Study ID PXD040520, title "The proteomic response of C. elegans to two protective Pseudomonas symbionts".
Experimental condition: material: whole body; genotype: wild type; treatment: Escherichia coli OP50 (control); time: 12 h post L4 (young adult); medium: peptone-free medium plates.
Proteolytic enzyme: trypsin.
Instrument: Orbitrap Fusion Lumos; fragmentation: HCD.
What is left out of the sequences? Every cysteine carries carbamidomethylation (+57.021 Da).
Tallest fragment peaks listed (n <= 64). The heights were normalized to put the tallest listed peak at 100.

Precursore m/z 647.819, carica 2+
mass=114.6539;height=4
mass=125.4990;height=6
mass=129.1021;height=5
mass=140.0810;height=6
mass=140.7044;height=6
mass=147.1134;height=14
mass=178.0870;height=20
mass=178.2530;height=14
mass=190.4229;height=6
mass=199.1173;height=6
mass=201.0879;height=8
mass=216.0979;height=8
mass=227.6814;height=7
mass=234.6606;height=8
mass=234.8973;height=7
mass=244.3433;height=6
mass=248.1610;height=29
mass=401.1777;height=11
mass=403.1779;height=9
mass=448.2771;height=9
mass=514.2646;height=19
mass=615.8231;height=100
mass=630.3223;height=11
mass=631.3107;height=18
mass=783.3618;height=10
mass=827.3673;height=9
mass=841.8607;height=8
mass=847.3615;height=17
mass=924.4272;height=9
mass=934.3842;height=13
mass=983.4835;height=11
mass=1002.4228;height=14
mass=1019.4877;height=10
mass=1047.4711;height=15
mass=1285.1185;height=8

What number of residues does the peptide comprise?
It has 11 residues.

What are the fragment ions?
y1-H2O 129.1021 | y1 147.1134 | y2 248.1610 | y4 448.2771 | b4 514.2646 | parent-CH4SO(2+) 615.8231 | b7-CH4SO 783.3618 | b7 847.3615 | b8 934.3842 | b9-CH4SO 983.4835 | a9 1019.4877 | b9 1047.4711

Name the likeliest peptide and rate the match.
1. RLEDM(+15.99)ADSITK (confident)